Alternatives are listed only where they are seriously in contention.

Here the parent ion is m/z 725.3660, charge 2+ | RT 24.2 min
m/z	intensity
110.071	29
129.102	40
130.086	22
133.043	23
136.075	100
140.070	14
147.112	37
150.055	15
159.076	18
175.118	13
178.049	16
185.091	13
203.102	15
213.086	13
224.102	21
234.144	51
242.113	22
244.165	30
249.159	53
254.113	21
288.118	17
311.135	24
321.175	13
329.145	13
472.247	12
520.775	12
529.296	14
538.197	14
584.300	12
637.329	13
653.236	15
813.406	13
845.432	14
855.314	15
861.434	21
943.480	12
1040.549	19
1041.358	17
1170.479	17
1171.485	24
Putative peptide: SAELHVAHWNSAK
Match confidence: 0.70
Observed mass: 1448.717 Da
Explained peaks: 110.071 = immonium H | 129.102 = y1-H2O | 130.086 = y1-NH3 | 147.112 = y1 | 159.076 = b2 | 288.118 = b3 | 637.329 = b6 | 813.406 = y7 | 845.432 = b8

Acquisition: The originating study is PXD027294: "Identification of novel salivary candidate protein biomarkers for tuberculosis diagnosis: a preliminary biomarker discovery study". Sample origin: Homo sapiens. Salivary proteins methanol/chloroform precipitated, FASP trypsin digestion, C18 desalting; nanoLC C18 (60 min 6-40% acetonitrile gradient) on Q Exactive Orbitrap, top-10 data-dependent acquisition, positive mode. The sample: material: saliva. The digest was prepared with trypsin. How were the spectra acquired? On Q Exactive, using HCD.